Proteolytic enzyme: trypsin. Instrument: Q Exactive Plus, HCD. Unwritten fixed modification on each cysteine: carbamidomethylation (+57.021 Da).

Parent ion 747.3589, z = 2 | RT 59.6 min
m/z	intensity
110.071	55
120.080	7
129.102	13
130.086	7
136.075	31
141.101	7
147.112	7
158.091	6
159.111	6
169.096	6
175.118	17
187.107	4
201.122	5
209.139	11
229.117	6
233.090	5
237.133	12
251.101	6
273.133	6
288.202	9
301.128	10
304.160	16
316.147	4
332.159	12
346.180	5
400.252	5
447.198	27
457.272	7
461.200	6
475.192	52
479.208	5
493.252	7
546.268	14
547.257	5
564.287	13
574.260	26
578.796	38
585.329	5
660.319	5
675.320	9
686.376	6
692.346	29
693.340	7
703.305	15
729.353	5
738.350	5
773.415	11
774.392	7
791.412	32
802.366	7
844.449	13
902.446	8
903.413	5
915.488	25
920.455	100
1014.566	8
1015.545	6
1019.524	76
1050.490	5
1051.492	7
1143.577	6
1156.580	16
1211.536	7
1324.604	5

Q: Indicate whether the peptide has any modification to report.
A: The answer is no.

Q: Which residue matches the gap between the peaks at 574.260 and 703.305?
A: The spacing of 129.045 matches glutamate (E), whose residue mass is 129.043.

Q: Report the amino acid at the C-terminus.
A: Residue: arginine (R).

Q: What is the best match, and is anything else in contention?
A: SSYHVEVQAFNGR
How sure: very high

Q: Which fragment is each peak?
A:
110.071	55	imm H
120.080	7	imm F
129.102	13	none
130.086	7	none
136.075	31	imm Y
141.101	7	none
147.112	7	none
158.091	6	y1-NH3
159.111	6	none
169.096	6	none
175.118	17	y1
187.107	4	none
201.122	5	int(VE-CO)
209.139	11	int(HV-CO)
229.117	6	int(VE)
233.090	5	int(SY-H2O)
237.133	12	int(HV)
251.101	6	int(SY)
273.133	6	int(YH-CO)
288.202	9	none
301.128	10	int(YH)
304.160	16	none
316.147	4	none
332.159	12	none
346.180	5	y3
400.252	5	none
447.198	27	a4
457.272	7	none
461.200	6	none
475.192	52	b4
479.208	5	none
493.252	7	y4
546.268	14	a5
547.257	5	y5-NH3
564.287	13	y5
574.260	26	b5
578.796	38	y10^2+
585.329	5	none
660.319	5	y11^2+
675.320	9	y6-NH3
686.376	6	none
692.346	29	y6
693.340	7	none
703.305	15	b6
729.353	5	none
738.350	5	parent-H2O^2+
773.415	11	none
774.392	7	y7-NH3
791.412	32	y7
802.366	7	b7
844.449	13	none
902.446	8	y8-H2O
903.413	5	none
915.488	25	none
920.455	100	y8
1014.566	8	none
1015.545	6	none
1019.524	76	y9
1050.490	5	none
1051.492	7	none
1143.577	6	none
1156.580	16	y10
1211.536	7	none
1324.604	5	none

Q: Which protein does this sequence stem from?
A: Neural cell adhesion molecule L1 (L1cam, P11627), residues 888 to 900.

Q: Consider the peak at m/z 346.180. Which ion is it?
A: The ion y3 accounts for m/z 346.180: the last 3 residues (NGR), charge 1+.